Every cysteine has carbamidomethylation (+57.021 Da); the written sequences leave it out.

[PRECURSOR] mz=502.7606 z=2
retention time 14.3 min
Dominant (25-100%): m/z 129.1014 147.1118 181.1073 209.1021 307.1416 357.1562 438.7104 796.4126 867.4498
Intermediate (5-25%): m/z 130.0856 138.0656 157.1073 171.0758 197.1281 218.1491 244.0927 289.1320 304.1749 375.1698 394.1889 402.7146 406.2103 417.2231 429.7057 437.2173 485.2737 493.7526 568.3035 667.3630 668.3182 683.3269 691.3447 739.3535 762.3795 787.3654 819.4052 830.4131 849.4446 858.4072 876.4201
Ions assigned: no ion series assigned
Likeliest peptide: unidentified
Precursor neutral mass: 1003.507 Da

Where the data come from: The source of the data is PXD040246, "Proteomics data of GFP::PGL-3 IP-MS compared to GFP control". This sample is of Caenorhabditis elegans origin. Conditions of this sample: material: embryos; treatment: heat stress (26 °C); extract: GFP-Trap immunoprecipitation. Cleavage enzyme: trypsin. For these measurements the instrument was Orbitrap Exploris 480 and fragmentation was done by HCD.